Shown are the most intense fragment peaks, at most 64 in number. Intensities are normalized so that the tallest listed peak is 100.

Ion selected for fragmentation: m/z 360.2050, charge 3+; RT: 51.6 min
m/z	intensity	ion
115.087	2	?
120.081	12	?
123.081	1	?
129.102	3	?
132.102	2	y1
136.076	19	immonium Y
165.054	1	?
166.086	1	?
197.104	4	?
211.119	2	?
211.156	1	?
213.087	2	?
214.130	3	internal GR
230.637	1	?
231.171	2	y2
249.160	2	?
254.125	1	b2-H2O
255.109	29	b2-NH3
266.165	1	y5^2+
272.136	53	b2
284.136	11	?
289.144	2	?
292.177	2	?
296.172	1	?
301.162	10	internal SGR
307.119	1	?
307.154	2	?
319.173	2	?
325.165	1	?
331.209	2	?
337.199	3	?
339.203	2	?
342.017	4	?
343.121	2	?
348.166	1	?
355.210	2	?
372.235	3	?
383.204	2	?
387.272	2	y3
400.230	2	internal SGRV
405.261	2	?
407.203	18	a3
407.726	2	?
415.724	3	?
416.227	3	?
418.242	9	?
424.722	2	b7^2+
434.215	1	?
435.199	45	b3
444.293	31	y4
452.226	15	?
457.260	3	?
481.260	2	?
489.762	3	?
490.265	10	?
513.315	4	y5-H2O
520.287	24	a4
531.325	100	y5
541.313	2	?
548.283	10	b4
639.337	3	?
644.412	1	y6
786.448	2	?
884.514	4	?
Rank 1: DRYISGRVL
Match confidence: 99%
PTMs: none
Formula: C47H79N15O14
Theoretical neutral mass: 1077.5931 Da
Explained intensity: 72%
Bonds covered: 7 of 8
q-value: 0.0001
Observed mass: 1077.593 Da

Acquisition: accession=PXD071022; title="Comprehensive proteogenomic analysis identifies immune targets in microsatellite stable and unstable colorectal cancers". Species sampled: Homo sapiens. The sample: material: primary tumor tissue (colon); clinical group: colorectal adenocarcinoma; extract: HLA class I peptides (W6/32 immunoprecipitation). Note that the peptides were measured with no protease digestion. Instrument for these spectra: Orbitrap Ascend.